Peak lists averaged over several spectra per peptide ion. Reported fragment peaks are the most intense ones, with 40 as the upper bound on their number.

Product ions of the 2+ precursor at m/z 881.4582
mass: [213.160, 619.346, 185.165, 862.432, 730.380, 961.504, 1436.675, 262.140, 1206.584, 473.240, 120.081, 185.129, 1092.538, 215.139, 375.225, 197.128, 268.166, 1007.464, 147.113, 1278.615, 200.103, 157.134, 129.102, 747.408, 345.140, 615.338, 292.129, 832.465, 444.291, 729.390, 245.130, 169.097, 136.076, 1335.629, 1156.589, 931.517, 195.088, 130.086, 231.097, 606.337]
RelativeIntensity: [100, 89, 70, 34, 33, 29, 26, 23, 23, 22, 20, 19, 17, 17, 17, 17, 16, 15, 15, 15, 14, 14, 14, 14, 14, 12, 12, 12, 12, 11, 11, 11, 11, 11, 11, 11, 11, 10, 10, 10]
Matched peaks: {"147.11": "y1 +K", "262.14": "y2 +D", "375.23": "y3 +L", "619.35": "y5 +PF", "747.41": "y6 +Q", "862.43": "y7 +D", "961.50": "y8 +V", "1092.54": "y9 +M", "1206.58": "y10 +N", "1335.63": "y11 +E", "1436.68": "y12 +T", "213.16": "b2 +VL", "129.10": "y1-H2O", "130.09": "y1-NH3", "729.39": "y6-H2O", "730.38": "y6-NH3", "185.17": "a2", "197.13": "internal-IT-H2O", "215.14": "internal-IT", "231.10": "internal-TE", "245.13": "internal-PF", "345.14": "internal-TEN", "473.24": "internal-PFLD", "120.08": "F immonium"}
Potential peptides:
1. VLITENMVDQPFLDK (99%)
Modifications: none; Molecular formula: C79H128N18O25S; Theoretical neutral mass: 1760.9019 Da; Intensity explained: 76%; Source protein: Probable dimethyl sulfoxide reductase chain YnfF (ynfF, P77783); Protein's organism: Escherichia coli; Order taken from the database: V1-L2, P11-F12

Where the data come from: This sample is of Escherichia coli origin. The experiment used HCD for fragmentation.